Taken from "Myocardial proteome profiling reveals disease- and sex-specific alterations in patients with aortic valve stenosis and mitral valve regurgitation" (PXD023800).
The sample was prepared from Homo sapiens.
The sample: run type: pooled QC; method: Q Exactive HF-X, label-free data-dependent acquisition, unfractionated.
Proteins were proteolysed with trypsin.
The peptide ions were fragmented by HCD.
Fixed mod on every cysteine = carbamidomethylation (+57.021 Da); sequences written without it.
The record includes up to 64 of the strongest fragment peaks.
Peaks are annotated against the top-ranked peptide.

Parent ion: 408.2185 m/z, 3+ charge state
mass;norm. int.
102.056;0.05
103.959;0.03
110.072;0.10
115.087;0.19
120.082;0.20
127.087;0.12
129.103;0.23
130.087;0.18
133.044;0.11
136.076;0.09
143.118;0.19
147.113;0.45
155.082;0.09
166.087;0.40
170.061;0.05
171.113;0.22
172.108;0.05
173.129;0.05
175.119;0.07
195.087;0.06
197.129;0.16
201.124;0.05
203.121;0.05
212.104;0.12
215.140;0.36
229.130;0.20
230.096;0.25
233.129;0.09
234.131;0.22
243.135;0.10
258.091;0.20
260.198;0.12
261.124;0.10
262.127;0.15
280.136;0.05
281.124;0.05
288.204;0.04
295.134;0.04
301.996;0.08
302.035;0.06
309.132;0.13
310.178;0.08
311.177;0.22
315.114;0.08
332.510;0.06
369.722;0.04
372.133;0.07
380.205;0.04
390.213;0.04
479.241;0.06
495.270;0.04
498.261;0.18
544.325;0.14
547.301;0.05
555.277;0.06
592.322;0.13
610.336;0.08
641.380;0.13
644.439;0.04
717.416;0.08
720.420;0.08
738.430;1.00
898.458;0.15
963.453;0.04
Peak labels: 147.11 y1+, 260.20 y2+, 544.33 y4+, 641.38 y5+, 738.43 y6+, 369.72 y6++, 898.46 y7+, 498.26 y8++, 332.51 y8+++, 171.11 b2+, 963.45 b9+, 129.10 y1-H2O+, 130.09 y1-NH3+, 143.12 a2+, 212.10 internal GGP, 315.11 internal GPC, 372.13 internal GGPC, 479.24 internal PPHF, 495.27 internal PHFL, 592.32 internal PPHFL, 110.07 immonium H, 120.08 immonium F, 133.04 immonium C(cam)
Peptide call: LGGPCPPHFLK, 99%
Mods: only the fixed ones
Formula: C57H87N15O13S
Calculated monoisotopic mass: 1221.6328 Da
Bond coverage: 8 of 10
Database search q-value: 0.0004
Protein: Titin (TTN, Q8WZ42)
Position in protein: 3615-3625
Taxon: Homo sapiens